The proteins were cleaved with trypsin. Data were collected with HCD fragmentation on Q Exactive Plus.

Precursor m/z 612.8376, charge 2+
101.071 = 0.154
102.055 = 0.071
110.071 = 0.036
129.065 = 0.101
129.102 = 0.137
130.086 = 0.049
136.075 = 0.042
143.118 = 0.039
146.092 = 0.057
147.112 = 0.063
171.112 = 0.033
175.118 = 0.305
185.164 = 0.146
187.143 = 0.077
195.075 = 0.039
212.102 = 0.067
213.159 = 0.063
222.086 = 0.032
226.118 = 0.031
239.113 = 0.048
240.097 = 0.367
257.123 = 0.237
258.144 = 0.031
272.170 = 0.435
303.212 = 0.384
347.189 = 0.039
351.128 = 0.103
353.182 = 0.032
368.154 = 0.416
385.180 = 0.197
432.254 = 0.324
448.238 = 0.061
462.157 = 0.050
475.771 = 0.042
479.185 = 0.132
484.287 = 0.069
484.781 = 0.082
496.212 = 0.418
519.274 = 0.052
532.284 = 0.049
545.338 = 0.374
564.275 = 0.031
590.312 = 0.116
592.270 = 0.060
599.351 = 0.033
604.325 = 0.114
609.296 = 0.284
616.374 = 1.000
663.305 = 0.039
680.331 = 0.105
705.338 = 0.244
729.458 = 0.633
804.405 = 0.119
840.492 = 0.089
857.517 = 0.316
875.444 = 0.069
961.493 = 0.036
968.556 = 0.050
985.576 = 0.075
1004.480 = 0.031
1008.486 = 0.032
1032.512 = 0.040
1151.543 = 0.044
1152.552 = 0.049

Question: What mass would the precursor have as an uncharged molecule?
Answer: 1223.661 Da = 2 × (m/z − 1.00728).

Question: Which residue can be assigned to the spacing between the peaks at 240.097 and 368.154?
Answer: The residue matching the gap of 128.057 is glutamine (Q), residue mass 128.059.

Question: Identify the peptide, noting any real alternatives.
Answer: {"[Gln->pyro-Glu]-QQQQLAIEKR": "very strong, 99%"}

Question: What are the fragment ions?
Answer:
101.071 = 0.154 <Imm-Q>
102.055 = 0.071 <Imm-E>
110.071 = 0.036 <?>
129.065 = 0.101 <?>
129.102 = 0.137 <?>
130.086 = 0.049 <?>
136.075 = 0.042 <?>
143.118 = 0.039 <?>
146.092 = 0.057 <?>
147.112 = 0.063 <?>
171.112 = 0.033 <?>
175.118 = 0.305 <y1>
185.164 = 0.146 <?>
187.143 = 0.077 <?>
195.075 = 0.039 <?>
212.102 = 0.067 <a2>
213.159 = 0.063 <?>
222.086 = 0.032 <b2-H2O>
226.118 = 0.031 <?>
239.113 = 0.048 <?>
240.097 = 0.367 <b2>
257.123 = 0.237 <internal QQ>
258.144 = 0.031 <internal EK>
272.170 = 0.435 <?>
303.212 = 0.384 <y2>
347.189 = 0.039 <?>
351.128 = 0.103 <b3-NH3>
353.182 = 0.032 <?>
368.154 = 0.416 <b3>
385.180 = 0.197 <internal QQQ>
432.254 = 0.324 <y3>
448.238 = 0.061 <?>
462.157 = 0.050 <?>
475.771 = 0.042 <?>
479.185 = 0.132 <b4-NH3>
484.287 = 0.069 <y8-H2O++>
484.781 = 0.082 <y8-NH3++>
496.212 = 0.418 <b4>
519.274 = 0.052 <?>
532.284 = 0.049 <?>
545.338 = 0.374 <y4>
564.275 = 0.031 <?>
590.312 = 0.116 <?>
592.270 = 0.060 <b5-NH3>
599.351 = 0.033 <y5-NH3>
604.325 = 0.114 <precursor-NH3++>
609.296 = 0.284 <b5>
616.374 = 1.000 <y5>
663.305 = 0.039 <b6-NH3>
680.331 = 0.105 <b6>
705.338 = 0.244 <?>
729.458 = 0.633 <y6>
804.405 = 0.119 <?>
840.492 = 0.089 <y7-NH3>
857.517 = 0.316 <y7>
875.444 = 0.069 <?>
961.493 = 0.036 <?>
968.556 = 0.050 <y8-NH3>
985.576 = 0.075 <y8>
1004.480 = 0.031 <?>
1008.486 = 0.032 <?>
1032.512 = 0.040 <?>
1151.543 = 0.044 <?>
1152.552 = 0.049 <?>

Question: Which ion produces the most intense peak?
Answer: m/z 616.374 is assigned as y5, that is, the last 5 residues (AIEKR), charge 1+.